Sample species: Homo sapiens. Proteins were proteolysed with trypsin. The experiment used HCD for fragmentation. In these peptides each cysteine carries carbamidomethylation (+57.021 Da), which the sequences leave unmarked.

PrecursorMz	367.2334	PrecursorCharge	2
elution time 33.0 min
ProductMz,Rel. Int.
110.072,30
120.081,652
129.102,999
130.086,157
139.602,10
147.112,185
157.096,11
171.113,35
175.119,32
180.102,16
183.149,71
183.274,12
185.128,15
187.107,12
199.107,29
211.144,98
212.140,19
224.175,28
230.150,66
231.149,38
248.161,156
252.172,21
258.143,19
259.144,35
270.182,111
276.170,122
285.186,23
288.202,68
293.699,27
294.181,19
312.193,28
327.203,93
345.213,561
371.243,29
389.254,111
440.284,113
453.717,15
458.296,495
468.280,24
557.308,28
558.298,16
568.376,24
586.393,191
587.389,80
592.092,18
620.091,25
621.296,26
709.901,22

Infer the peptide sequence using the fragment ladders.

Converting the precursor at m/z 367.2334 (2+) to neutral mass gives 732.452 Da.

y ladder, starting at 19.018 for water plus a proton, read from the C-terminus:
y1 147.112: +128.094 = K
y2 248.161: +101.049 = T
y3 345.213: +97.052 = P
y4 458.296: +113.083 = L/I
y5 586.393: +128.097 = K
MH+ exceeds the last y ion by 147.07, corresponding to F

b ladder from the N-terminus, baseline proton = 1.007:
b2 276.170: +275.163 = a gap that could be F + K
b3 389.254: +113.084 = L/I
The whole peptide (MH+ - H2O) lies 326.19 above the last b ion, matching unidentified residues

The match is the peptide FKLPTK. Its calculated mass is 732.453 Da. The masses do not tell L from I, so that choice is not read from the ladders.

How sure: strong
Other possibilities: FKIPTK - very weak
Annotation for the first candidate: imm. F at 120.081; y1-18 at 129.102; y1-17 at 130.086; y1 at 147.112; int. PT-28 at 171.113; int. LP-28 at 183.149; int. PT at 199.107; int. LP at 211.144; y2-18 at 230.150; y2 at 248.161; b2-17 at 259.144; b2 at 276.170; y5-17^2 at 285.186; y5^2 at 293.699; b5^2 at 294.181; int. LPT at 312.193; y3-18 at 327.203; y3 at 345.213; b3-18 at 371.243; b3 at 389.254; y4-18 at 440.284; y4 at 458.296; y5-18 at 568.376; y5 at 586.393